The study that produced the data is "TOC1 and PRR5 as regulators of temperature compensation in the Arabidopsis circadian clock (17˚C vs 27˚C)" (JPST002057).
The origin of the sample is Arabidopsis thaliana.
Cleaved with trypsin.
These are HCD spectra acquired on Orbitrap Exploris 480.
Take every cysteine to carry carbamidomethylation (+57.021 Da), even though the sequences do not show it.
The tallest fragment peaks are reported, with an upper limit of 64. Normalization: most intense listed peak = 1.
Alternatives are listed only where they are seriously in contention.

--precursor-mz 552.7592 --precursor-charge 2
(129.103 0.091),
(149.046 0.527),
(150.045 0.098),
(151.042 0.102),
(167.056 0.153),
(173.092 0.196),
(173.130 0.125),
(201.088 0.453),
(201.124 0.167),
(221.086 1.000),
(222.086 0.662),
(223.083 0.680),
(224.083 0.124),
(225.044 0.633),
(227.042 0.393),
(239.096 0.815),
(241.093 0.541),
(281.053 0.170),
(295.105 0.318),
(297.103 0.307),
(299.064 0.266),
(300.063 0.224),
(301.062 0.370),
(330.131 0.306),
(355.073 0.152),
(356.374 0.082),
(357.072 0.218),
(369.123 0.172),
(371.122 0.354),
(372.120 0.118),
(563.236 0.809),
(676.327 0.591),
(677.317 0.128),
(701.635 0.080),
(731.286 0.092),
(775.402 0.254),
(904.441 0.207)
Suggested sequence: AEEVLGGNCR, probability 90%
Calculated mass: 1103.5030 Da | Mass error: +0.8 ppm | Cleavages seen: 4 of 9 | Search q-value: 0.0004 | Neutral mass: 1103.504 Da | Residues the ladder does not order: A1-E2, G6-R10
Labelled peaks:
y5	563.236
y6	676.327
b2	201.088
b3	330.131
y7	775.402
y8	904.441
a2	173.092